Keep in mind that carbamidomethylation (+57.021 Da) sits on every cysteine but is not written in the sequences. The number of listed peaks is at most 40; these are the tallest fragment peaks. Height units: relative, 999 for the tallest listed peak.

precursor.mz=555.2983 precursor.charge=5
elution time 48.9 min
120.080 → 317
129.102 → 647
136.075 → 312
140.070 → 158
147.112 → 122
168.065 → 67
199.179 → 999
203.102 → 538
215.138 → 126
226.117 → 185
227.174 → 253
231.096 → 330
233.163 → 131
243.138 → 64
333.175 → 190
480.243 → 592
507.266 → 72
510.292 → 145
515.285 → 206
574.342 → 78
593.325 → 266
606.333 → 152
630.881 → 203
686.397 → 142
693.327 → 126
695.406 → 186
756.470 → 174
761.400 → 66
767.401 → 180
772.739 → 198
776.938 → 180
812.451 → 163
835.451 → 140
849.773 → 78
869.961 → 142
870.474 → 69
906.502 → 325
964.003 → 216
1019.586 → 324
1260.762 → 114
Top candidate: LLTEFNKSTDAYELKIANKLFGEK (0.99)
Modifications: none
Formula: C127H202N30O39
Monoisotopic mass: 2771.4745 Da
Precursor error: -7.0 ppm
Neutral mass: 2771.455 Da
Ions assigned:
199.179 → a2
129.102 → y1-H2O
480.243 → y4
203.102 → int. TE-CO
231.096 → int. TE
906.502 → y8
1019.586 → y9
120.080 → imm. F
136.075 → imm. Y
593.325 → y5
227.174 → b2
964.003 → y17^2
630.881 → y11^2
772.739 → y20^3
333.175 → y3
695.406 → y12^2
776.938 → y13^2
812.451 → y14^2
510.292 → y9^2
686.397 → y12-H2O^2
869.961 → y15^2
835.451 → y7
215.138 → int. LT
147.112 → y1
1260.762 → y11
574.342 → y10^2

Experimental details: Taxon: Homo sapiens. Proteolysis: trypsin. Fragmentation used: HCD.